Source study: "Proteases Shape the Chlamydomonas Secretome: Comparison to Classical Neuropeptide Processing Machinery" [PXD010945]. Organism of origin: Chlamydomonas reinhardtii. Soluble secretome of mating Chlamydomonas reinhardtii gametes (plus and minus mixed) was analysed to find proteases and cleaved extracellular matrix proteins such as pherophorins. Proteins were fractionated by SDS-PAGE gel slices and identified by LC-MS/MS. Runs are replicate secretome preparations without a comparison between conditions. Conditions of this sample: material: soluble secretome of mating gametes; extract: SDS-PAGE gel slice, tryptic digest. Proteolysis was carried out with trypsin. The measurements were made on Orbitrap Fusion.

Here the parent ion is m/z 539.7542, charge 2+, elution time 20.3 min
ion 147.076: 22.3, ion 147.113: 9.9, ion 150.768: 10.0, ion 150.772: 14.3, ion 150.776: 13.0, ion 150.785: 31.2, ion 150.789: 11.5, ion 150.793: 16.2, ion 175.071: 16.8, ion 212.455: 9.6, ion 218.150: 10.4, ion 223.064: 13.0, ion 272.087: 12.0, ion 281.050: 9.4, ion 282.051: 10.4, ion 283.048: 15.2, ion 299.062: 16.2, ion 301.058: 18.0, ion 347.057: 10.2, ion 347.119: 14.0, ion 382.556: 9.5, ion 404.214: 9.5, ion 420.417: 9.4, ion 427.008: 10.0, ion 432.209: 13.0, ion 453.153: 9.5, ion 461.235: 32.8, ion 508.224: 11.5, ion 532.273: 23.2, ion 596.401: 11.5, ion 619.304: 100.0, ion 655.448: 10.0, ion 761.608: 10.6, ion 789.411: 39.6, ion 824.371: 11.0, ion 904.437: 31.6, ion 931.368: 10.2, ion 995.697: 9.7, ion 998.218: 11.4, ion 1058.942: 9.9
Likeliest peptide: SSDGLSAGGEAK (high, 99%)
Modifications: none
Monoisotopic mass: 1077.4938 Da
Mass error: +0.0 ppm
Bonds covered: 9 of 11
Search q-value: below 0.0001
Source protein: DUF952 domain-containing protein (CHLRE_06g261350v5, A0A2K3DMR1)
Residues: 84-95
Taxon: Chlamydomonas reinhardtii
Observed mass: 1077.494 Da
Identified fragments: y1 (147.113), y2 (218.150), y4 (404.214), y5 (461.235), y6 (532.273), y7 (619.304), y9 (789.411), y10 (904.437), b2 (175.071), b4 (347.119), b3-H2O (272.087), a2 (147.076)